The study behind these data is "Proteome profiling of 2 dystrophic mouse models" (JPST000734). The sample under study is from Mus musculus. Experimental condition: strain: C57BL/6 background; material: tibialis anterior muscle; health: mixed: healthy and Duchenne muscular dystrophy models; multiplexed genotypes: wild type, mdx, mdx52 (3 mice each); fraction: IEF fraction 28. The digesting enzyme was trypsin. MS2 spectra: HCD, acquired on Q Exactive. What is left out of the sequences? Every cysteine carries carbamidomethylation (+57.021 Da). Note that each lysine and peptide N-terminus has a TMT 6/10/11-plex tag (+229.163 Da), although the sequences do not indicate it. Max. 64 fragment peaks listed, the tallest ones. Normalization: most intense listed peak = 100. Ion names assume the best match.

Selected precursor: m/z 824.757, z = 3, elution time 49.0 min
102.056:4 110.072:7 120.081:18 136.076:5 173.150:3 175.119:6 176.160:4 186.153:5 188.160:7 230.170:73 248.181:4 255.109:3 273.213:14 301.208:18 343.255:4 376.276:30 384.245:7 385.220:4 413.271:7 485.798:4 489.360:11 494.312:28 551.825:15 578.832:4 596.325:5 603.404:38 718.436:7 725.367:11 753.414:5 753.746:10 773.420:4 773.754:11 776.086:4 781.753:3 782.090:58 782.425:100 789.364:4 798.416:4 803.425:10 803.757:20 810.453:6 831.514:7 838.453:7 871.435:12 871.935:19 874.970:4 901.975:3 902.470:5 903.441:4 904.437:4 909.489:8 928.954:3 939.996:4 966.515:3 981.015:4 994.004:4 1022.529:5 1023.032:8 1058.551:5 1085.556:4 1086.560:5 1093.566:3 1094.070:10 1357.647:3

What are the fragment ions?
376.276 [y1] | 489.360 [y2] | 603.404 [y3] | 718.436 [y4] | 831.514 [y5] | 494.312 [y6²⁺] | 551.825 [y7²⁺] | 810.453 [y12²⁺] | 874.970 [y13²⁺] | 301.208 [b1] | 485.798 [y6-NH3²⁺] | 384.245 [b2-CH4SO] | 789.364 [b5-CH4SO] | 273.213 [a1] | 803.425 [prec-CH4SO³⁺] | 385.220 [int DRL] | 102.056 [E immonium] | 120.081 [F immonium] | 230.170 [tag ion] | 803.757 [prec-CH4SO³⁺ M+1]

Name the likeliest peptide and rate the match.
AM[Oxidation]M[Oxidation]EEIAGFEDRLDNLK
Match confidence: 99%
Alternative assignments: nothing close